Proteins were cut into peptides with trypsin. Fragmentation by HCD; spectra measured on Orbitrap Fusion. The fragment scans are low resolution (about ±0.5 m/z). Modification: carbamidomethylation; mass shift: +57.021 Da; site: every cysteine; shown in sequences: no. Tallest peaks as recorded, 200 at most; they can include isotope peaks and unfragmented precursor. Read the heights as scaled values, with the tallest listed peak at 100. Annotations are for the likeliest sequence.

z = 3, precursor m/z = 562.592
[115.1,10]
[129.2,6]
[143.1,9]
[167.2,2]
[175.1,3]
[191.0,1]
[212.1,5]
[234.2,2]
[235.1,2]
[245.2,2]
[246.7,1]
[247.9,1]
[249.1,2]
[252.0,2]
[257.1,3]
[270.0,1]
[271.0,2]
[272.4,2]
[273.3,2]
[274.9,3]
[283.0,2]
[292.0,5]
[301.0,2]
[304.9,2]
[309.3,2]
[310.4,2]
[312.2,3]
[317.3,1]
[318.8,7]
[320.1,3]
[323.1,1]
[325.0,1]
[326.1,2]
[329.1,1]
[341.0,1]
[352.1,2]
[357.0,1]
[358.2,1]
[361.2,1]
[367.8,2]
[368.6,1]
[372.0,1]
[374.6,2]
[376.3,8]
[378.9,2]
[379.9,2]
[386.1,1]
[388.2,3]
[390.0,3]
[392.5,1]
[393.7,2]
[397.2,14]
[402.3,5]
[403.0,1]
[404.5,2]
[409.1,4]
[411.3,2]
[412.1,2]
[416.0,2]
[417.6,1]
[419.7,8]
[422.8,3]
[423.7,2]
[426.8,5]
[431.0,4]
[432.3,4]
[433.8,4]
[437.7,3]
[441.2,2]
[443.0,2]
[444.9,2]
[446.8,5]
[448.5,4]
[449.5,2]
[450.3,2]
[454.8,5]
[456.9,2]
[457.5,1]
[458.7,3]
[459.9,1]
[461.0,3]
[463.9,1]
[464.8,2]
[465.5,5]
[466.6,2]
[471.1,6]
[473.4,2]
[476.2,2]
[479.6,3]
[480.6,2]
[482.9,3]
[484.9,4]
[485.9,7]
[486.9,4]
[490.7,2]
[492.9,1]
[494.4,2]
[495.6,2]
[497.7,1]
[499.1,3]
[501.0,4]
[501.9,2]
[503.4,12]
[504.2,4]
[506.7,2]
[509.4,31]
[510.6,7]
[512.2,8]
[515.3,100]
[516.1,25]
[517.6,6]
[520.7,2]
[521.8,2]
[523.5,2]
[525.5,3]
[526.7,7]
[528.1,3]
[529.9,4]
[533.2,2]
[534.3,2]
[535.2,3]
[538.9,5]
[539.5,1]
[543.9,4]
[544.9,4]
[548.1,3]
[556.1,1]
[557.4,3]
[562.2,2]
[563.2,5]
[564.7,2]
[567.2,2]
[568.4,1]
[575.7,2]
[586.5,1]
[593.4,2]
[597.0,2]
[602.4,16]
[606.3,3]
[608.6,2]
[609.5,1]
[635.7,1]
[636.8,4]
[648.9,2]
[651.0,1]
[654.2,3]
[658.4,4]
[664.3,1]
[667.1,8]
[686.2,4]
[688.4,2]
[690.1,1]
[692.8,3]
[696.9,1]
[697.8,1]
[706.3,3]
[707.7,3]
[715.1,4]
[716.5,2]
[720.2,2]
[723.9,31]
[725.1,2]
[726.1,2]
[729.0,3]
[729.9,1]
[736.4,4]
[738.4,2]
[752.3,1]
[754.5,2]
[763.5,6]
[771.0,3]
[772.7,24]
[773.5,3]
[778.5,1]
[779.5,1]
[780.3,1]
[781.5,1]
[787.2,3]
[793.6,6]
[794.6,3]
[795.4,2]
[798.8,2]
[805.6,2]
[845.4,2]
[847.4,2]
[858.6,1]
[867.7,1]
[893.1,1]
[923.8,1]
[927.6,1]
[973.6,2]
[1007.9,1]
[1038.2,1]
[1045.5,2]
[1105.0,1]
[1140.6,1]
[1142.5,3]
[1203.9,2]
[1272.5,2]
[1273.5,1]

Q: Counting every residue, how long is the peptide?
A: The peptide has 16 residues.

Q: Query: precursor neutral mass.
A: Take the m/z, subtract 1.00728, multiply what remains by 3, and you get 1684.754 Da.

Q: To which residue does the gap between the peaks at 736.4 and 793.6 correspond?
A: gap=57.2; residue=glycine (G); residue mass=57.0

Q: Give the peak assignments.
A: 736.4 [y6] | 793.6 [y7] | 397.2 [y7++] | 667.1 [y12++] | 723.9 [y13++] | 772.7 [y14++] | 143.1 [b2] | 509.4 [b6-NH3] | 115.1 [a2] | 515.3 [b11-H2O++ or y14+++] | 794.6 [y7 M+1]

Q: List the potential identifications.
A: AAPNDGTHEGPTEHPR
Estimated confidence: almost certain
Lower-ranked matches: none

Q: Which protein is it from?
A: Undecaprenyl-diphosphatase (uppP, A0AAX3WPZ5), residues 137 to 152.